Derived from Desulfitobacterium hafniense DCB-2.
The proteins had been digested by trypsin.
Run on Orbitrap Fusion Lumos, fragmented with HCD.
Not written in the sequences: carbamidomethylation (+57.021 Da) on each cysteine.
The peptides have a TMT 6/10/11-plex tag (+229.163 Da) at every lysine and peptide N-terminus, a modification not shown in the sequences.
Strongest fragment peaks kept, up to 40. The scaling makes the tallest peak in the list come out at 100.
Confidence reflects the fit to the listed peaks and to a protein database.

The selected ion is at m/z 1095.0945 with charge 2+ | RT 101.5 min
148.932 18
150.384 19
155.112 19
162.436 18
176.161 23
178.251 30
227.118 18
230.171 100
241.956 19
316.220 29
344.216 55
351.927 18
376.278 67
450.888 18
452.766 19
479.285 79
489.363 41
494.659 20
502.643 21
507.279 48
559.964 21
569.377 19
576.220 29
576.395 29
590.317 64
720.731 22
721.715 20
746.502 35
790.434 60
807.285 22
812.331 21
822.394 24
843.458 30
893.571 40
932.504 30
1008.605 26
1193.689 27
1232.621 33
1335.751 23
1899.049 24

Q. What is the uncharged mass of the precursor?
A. Computed: 2188.174 Da. Method: (m/z − 1.00728) × 2.

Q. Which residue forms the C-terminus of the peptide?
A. Lysine, K.

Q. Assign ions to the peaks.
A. y1 at 376.278, y2 at 489.363, y3 at 576.395, y5 at 746.502, y6 at 893.571, y7 at 1008.605, y9 at 1193.689, y11 at 1335.751, b1 at 344.216, b2 at 507.279, b3-CH4SO at 590.317, b5-CH4SO at 790.434, b7-CH4SO at 932.504, b10-CH4SO at 1232.621, a1 at 316.220, a2 at 479.285, cleaved tag at 230.171

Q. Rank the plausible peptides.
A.
  NYM(+15.99)LSAAQGDFGLSLK (99%)

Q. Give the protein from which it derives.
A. Binding-protein-dependent transport systems inner membrane component (Dhaf_3020, B8FZY2), residues 65 to 80.

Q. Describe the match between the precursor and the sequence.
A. m/z (calc) = 1095.0875; error = +6.4 ppm.

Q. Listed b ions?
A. b1 and b2.

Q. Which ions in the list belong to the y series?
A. y1, y2, y3, y5, y6, y7, y9 and y11.